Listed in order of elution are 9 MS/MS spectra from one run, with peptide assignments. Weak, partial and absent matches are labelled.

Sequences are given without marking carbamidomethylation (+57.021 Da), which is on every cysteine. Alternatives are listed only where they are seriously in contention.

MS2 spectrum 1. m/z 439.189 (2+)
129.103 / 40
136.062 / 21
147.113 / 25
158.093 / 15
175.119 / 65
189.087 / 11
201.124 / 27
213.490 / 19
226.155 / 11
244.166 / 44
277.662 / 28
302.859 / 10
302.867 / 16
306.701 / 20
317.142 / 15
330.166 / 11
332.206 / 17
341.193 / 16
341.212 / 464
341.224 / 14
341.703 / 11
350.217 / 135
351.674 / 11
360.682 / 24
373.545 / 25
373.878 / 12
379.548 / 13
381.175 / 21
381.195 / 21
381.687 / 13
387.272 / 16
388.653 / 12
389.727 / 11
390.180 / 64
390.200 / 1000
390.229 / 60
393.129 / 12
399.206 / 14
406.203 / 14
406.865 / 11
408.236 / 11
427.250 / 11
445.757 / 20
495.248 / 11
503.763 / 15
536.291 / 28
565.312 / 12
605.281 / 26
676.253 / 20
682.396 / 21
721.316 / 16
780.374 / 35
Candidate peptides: not identified

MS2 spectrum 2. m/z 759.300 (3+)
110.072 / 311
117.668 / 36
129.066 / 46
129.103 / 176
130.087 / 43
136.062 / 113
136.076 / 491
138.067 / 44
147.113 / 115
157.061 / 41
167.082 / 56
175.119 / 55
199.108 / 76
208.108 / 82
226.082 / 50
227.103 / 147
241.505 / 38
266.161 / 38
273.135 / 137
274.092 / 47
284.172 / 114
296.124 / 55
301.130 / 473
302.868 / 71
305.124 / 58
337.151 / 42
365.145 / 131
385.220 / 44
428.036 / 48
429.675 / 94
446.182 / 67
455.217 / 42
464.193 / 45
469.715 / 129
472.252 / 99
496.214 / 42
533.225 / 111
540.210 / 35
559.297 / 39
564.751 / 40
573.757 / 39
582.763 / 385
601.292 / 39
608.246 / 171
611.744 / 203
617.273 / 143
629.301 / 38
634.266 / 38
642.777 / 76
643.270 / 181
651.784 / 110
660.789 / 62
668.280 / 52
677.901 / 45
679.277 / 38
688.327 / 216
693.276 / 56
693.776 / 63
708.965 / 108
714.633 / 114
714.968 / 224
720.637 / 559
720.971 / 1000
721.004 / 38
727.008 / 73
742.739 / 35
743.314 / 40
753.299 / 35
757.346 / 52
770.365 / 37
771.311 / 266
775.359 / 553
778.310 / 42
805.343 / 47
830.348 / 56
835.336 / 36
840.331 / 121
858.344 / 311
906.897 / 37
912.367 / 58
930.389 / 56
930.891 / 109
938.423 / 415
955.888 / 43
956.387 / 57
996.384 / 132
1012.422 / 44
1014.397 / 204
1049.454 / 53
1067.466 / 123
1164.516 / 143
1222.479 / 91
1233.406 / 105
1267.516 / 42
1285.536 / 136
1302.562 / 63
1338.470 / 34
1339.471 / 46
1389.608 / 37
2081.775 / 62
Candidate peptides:
1) HYYSGYSSS(+79.97)PEYSSESTHK (confidence 0.95)
Peak annotations:
110.072  imm(H)
129.103  y1-H2O+
130.087  y1-NH3+
136.076  imm(Y)
147.113  y1+
199.108  int(PE-CO)
227.103  int(PE)
266.161  y2-H2O+
273.135  a2+
284.172  y2+
301.130  b2+
385.220  y3+
429.675  b7++
446.182  b3-H2O+
464.193  b3+
469.715  y8++
472.252  y4+
573.757  y10-H2O++
582.763  y10++
601.292  y5+
608.246  b5+
617.273  y11-H3PO4++
660.789  y12-H3PO4++
688.327  y6+
693.276  int(PEYSSE)
743.314  a6+
753.299  y13++
757.346  y7-H2O+
771.311  b6+
775.359  y7+
830.348  a7+
840.331  b7-H2O+
858.344  b7+
938.423  y8+
1014.397  b9-H3PO4+
1049.454  y9-H2O+
1067.466  y9+
1164.516  y10+
1338.470  b11+
1339.471  b11+ iso1

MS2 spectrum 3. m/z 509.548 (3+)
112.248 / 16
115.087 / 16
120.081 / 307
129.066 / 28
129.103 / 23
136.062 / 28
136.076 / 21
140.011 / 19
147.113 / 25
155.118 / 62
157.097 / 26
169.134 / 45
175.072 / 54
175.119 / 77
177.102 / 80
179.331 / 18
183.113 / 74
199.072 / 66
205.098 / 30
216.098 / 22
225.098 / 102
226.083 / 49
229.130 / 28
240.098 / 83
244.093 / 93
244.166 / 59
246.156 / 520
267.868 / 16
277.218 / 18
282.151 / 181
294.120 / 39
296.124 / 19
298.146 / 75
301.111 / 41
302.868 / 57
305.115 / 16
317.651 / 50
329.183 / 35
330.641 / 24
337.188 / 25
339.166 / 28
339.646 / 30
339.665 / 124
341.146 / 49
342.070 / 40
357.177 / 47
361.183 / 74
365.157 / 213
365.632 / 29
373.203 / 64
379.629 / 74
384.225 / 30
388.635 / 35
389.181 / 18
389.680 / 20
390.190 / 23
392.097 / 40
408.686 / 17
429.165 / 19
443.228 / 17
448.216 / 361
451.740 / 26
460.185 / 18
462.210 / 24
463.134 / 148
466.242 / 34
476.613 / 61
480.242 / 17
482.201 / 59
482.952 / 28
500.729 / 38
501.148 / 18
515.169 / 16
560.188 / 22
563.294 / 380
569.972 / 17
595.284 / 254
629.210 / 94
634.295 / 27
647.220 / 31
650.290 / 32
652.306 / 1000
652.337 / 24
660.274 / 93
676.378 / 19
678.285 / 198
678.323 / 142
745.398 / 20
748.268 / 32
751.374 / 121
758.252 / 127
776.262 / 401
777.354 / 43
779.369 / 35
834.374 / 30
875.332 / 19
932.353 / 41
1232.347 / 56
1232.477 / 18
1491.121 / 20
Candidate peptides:
1) SHS(+79.97)APSEVGFSDAR (confidence 0.95)
2) S(+79.97)HSAPSEVGFSDAR (confidence 0.05)
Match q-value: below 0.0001
Peak annotations (best match):
120.081  imm(F)
129.103  int(VG-CO)
157.097  int(VG)
175.119  y1+
177.102  int(GF-CO)
205.098  int(GF)
216.098  y4-NH3++
225.098  b2+
229.130  y2-NH3+
246.156  y2+
294.120  b3-H3PO4+
298.146  y5++
317.651  y6-H2O++
339.646  b7-H3PO4++
361.183  y3+
365.157  b4-H3PO4+
379.629  b7-H2O++
388.635  b7++
389.181  b8-H3PO4++
392.097  b3+
429.165  b8-H2O++
448.216  y4+
462.210  b5-H3PO4+
463.134  b4+
560.188  b5+
595.284  y5+
629.210  b6-H2O+
634.295  y6-H2O+
647.220  b6+
652.306  y6+
678.285  b7-H3PO4+
748.268  a7+
751.374  y7+
758.252  b7-H2O+
776.262  b7+
777.354  b8-H3PO4+
834.374  b9-H3PO4+
875.332  b8+
932.353  b9+

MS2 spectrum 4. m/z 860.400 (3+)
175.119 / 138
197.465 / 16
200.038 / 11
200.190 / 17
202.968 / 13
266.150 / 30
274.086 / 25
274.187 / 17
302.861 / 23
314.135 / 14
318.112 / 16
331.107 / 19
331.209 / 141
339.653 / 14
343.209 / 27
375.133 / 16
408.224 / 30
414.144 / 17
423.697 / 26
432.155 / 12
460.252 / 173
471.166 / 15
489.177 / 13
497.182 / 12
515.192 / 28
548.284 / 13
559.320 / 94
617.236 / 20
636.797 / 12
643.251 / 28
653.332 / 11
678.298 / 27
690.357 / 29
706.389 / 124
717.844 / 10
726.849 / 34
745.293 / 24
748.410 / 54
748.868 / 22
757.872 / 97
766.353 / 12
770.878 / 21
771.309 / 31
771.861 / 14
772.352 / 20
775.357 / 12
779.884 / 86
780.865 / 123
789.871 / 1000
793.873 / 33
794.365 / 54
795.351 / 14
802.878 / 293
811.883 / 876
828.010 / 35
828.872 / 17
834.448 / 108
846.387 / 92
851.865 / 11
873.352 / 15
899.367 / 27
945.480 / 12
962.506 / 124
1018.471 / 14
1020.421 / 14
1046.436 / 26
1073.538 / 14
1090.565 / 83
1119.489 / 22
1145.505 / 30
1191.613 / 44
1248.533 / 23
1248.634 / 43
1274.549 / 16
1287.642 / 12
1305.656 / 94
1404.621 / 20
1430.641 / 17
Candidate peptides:
1) AAPPAPNAPAAGEDTTETAPAPGT(+79.97)PAR (confidence 0.90)
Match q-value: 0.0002
Peak annotations:
175.119  y1+
339.653  y6++
343.209  y3+
408.224  b5+
423.697  y8++
678.298  y6+
690.357  b8+
748.410  y8-H3PO4+
846.387  y8+
1018.471  y10+

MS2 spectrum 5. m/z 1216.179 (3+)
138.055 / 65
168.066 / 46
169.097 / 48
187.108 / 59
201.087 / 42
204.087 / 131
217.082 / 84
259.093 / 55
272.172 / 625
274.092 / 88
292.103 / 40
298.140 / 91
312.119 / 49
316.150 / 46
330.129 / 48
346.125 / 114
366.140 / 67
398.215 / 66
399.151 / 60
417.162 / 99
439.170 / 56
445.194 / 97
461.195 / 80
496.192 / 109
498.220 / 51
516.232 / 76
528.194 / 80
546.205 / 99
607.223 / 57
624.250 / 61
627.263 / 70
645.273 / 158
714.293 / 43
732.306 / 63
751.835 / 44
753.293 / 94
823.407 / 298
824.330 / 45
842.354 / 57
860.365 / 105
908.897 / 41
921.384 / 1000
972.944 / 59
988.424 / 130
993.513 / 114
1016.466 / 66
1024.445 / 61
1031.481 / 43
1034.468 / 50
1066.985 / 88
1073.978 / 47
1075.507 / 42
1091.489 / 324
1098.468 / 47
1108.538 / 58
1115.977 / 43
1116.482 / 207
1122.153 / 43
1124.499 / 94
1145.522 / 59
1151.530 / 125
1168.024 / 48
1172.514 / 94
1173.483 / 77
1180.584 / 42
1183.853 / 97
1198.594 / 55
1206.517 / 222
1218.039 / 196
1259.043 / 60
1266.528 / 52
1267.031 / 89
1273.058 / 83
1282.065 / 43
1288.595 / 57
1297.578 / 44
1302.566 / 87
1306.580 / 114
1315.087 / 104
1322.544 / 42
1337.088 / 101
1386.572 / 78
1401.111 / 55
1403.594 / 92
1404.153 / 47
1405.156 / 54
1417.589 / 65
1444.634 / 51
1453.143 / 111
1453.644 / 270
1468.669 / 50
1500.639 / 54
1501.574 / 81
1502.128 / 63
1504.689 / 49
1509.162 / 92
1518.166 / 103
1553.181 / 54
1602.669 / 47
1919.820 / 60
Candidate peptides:
1) VSEEAESQQQWDTSKGEQVS(+79.97)QNGLPAEQGS(+79.97)PR (confidence 0.98)
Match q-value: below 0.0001
Peak annotations:
169.097  b2-H2O+
187.108  b2+
201.087  int(EA)
217.082  int(SE)
259.093  int(EE)
272.172  y2+
298.140  b3-H2O+
312.119  int(EEA-H2O)
316.150  b3+
330.129  int(EEA)
346.125  int(SEE)
398.215  y4-H3PO4+
417.162  int(SEEA)
439.170  y3+
445.194  b4+
461.195  y8++
496.192  y4+
498.220  b5-H2O+
516.232  b5+
607.223  y5-NH3+
624.250  y5+
627.263  b6-H2O+
645.273  b6+
714.293  b7-H2O+
732.306  b7+
753.293  y6+
823.407  y8-H3PO4+
824.330  y7+
842.354  b8-H2O+
860.365  b8+
921.384  y8+
988.424  b9+
993.513  y10-H3PO4+
1016.466  y9-H2O+
1024.445  b18++
1034.468  y9+
1073.978  b19++
1091.489  y10+
1098.468  b10-H2O+
1116.482  b10+
1172.514  b21-H3PO4++
1302.566  b11+
1403.594  b25-NH3++
1417.589  b12+
1500.639  b13-H2O+
1919.820  b17+

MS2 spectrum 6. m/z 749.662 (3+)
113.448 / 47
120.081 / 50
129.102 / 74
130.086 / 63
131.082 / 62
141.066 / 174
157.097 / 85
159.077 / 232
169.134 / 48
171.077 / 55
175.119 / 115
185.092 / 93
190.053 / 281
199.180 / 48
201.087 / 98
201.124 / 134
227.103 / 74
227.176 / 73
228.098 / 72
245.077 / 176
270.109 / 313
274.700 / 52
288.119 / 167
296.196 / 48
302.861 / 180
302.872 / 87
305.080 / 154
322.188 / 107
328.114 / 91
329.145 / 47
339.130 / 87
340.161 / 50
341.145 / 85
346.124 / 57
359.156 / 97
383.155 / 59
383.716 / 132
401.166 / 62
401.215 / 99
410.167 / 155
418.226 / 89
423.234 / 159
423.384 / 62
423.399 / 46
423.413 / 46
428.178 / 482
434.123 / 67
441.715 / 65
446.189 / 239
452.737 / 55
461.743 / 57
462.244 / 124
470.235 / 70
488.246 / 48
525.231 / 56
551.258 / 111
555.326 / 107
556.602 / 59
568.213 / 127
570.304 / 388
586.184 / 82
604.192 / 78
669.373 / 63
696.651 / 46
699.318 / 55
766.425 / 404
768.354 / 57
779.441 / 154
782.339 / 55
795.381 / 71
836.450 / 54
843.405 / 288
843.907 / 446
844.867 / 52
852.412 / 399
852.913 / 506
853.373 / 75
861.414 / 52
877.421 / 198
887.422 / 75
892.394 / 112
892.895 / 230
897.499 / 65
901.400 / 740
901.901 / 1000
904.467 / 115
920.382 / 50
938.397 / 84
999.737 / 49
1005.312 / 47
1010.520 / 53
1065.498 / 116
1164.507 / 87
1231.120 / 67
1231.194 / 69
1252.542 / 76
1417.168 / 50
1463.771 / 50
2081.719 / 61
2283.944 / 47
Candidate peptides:
1) GTEASPPQNNSGSSS(+79.97)PVFTFR (confidence 0.95)
Peak annotations:
120.081  imm(F)
131.082  a2+
141.066  b2-H2O+
159.077  b2+
175.119  y1+
270.109  b3-H2O+
288.119  b3+
322.188  y2+
340.161  int(PQN)
341.145  b4-H2O+
359.156  b4+
383.716  y6++
418.226  y7-H3PO4++
423.234  y3+
428.178  b5-H2O+
446.189  b5+
461.743  y8-H3PO4++
525.231  b6-H2O+
551.258  int(PPQNN)
570.304  y4+
669.373  y5+
766.425  y6+
768.354  b8+
852.412  y16-H3PO4++
852.913  y16-H3PO4++ iso1
892.394  y16-H2O++
892.895  y16-NH3++
901.400  y16++
901.901  y16++ iso1
1164.507  y10+

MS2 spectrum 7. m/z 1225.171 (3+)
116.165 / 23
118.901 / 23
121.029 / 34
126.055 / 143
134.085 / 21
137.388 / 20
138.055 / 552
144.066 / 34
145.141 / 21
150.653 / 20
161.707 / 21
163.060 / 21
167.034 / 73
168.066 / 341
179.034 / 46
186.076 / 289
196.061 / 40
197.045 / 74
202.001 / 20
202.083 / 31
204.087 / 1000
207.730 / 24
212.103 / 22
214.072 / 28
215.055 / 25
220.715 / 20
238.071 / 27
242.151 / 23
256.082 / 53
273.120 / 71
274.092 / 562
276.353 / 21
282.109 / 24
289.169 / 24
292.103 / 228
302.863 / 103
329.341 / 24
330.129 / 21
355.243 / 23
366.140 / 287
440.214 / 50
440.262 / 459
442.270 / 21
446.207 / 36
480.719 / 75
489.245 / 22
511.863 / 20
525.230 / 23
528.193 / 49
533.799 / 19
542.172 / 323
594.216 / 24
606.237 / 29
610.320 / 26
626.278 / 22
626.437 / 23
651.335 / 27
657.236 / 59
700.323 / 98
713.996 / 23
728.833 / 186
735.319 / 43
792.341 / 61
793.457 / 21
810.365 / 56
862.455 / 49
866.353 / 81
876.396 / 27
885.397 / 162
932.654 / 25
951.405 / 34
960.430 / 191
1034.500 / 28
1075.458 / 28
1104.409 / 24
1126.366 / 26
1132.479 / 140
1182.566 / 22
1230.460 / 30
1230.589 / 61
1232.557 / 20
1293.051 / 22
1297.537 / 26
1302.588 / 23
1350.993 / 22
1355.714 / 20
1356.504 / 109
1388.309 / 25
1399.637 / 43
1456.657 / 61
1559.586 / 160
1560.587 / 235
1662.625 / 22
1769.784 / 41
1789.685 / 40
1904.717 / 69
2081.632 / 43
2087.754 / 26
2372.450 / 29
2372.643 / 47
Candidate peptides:
1) NSAYTELGDSCVDM(+15.99)ETDPSEGPGLGDPAGGGT(+79.97)PPAR (confidence 0.90)
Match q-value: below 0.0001
Peak annotations:
202.083  b2+
212.103  int(GPG)
273.120  b3+
440.214  int(PGLGD)
440.262  y4+
480.719  y10++
489.245  y11-H3PO4++
525.230  int(PSEGPG)
651.335  y15-H3PO4++
700.323  y15++
728.833  y16++
735.319  y7+
792.341  y8+
862.455  y10-H3PO4+
876.396  y19-H2O++
885.397  y19++
951.405  b9+
960.430  y10+
1034.500  y12-H3PO4+
1075.458  y11+
1132.479  y12+
1297.537  b12+
1302.588  y14+
1399.637  y15+
1456.657  y16+
1769.784  y19+
1789.685  b16+
1904.717  b17+

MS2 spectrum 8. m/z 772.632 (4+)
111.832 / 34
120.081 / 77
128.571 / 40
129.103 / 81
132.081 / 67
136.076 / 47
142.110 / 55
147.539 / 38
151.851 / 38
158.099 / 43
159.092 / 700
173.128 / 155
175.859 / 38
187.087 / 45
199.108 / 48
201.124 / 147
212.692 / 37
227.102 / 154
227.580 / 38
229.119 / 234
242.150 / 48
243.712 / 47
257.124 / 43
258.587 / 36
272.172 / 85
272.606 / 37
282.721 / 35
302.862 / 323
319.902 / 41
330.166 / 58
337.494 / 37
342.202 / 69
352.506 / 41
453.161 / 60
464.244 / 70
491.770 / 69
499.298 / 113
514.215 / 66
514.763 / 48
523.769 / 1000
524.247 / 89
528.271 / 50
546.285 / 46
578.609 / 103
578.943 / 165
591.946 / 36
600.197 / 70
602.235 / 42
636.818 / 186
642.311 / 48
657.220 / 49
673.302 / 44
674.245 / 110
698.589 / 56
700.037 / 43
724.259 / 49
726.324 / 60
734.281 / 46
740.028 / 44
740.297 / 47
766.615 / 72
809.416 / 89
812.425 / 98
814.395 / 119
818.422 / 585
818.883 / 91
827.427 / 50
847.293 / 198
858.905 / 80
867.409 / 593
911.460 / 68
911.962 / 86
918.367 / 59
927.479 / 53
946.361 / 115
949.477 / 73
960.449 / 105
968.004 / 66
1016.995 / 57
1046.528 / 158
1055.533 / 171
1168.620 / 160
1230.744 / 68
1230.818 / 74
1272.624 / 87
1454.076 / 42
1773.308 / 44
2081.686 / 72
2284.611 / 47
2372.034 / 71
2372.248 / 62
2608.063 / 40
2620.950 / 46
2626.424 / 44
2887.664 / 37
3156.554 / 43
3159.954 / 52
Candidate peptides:
1) VELSEQQLQLWPSDVDKLS(+79.97)PTDNLPR (confidence 0.65)
2) VELSEQQLQLWPS(+79.97)DVDKLSPTDNLPR (confidence 0.25)
Peak annotations (best match):
159.092  imm(W)
201.124  a2+
229.119  b2+
272.172  y2+
330.166  int(ELS)
342.202  b3+
499.298  y4+
514.215  int(PSDVD)
578.609  y15+++
578.943  y15+++ iso1
642.311  int(PSDVDK)
812.425  y7+
814.395  b7+
818.422  y15-H3PO4++
818.883  y14++
867.409  y15++
911.460  y16-H3PO4++
911.962  y16-H3PO4++ iso1
927.479  b8+
960.449  y16++
968.004  y17-H3PO4++
1016.995  y17++
1046.528  b18-NH3++
1055.533  b9+
1168.620  b10+

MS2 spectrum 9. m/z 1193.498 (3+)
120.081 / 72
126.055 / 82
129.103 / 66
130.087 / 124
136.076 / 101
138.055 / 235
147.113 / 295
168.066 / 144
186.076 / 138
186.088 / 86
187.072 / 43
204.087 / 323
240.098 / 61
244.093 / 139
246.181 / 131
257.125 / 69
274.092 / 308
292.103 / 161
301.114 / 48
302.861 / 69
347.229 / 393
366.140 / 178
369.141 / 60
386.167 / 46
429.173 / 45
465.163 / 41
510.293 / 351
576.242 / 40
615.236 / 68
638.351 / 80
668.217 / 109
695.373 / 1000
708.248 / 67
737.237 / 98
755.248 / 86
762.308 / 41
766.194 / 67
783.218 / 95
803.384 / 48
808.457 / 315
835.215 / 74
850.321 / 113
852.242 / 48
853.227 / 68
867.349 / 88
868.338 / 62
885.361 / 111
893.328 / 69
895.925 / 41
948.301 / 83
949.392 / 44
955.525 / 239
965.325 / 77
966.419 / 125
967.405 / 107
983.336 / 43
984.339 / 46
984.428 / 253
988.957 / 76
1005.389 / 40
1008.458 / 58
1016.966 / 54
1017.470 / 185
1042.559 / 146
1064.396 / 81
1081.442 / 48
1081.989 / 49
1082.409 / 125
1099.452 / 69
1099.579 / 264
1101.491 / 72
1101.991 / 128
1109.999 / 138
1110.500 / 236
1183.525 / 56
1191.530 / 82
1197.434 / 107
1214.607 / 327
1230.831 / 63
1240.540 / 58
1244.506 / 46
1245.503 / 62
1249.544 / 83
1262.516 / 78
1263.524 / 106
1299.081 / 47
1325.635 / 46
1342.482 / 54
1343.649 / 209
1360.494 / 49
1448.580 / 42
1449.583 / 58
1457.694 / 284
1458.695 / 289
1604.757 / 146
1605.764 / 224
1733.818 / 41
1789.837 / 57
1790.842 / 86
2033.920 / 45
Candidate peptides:
1) QQES(+79.97)DDSLVDYGEGGEGQFNEDGSFIGQYTVK (confidence 0.98)
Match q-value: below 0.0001
Peak annotations:
120.081  imm(F)
129.103  y1-H2O+
130.087  y1-NH3+
136.076  imm(Y)
147.113  y1+
186.088  int(GQ)
187.072  int(GE)
240.098  b2-NH3+
244.093  int(NE)
246.181  y2+
257.125  b2+
301.114  int(GEGG)
347.229  y3+
369.141  b3-NH3+
386.167  b3+
465.163  int(DYGE)
510.293  y4+
638.351  y5+
695.373  y6+
766.194  b6-NH3+
783.218  b6+
808.457  y7+
852.242  b7-H2O+
853.227  b7-NH3+
885.361  b8-H3PO4+
955.525  y8+
965.325  b8-H2O+
983.336  b8+
984.339  b8+ iso1
984.428  b9-H3PO4+
1008.458  y19-NH3++
1016.966  y19++
1042.559  y9+
1064.396  b9-H2O+
1082.409  b9+
1099.452  b10-H3PO4+
1099.579  y10+
1101.491  y21-NH3++
1101.991  y21-NH3++ iso1
1109.999  y21++
1110.500  y21++ iso1
1191.530  y22++
1197.434  b10+
1214.607  y11+
1240.540  y23-NH3++
1262.516  b11-H3PO4+
1263.524  b11-H3PO4+ iso1
1325.635  y12-H2O+
1342.482  b11-H2O+
1343.649  y12+
1360.494  b11+
1448.580  b13-H3PO4+
1449.583  b13-H3PO4+ iso1
1457.694  y13+
1458.695  y13+ iso1
1604.757  y14+
1605.764  y14+ iso1
1789.837  y16+
1790.842  y16+ iso1

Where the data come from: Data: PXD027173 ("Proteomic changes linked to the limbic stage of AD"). This one is from Homo sapiens. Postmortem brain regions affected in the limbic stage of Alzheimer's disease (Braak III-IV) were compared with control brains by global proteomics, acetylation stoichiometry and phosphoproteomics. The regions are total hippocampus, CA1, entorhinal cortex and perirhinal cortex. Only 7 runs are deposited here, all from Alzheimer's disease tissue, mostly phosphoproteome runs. Conditions of this sample: material: brain tissue, entorhinal cortex; clinical group: Alzheimer's disease (Braak stage III-IV); extract: Fe(III)-IMAC phosphopeptide enrichment. The proteins were cleaved with trypsin. Fragmentation: HCD; instrument: Q Exactive HF.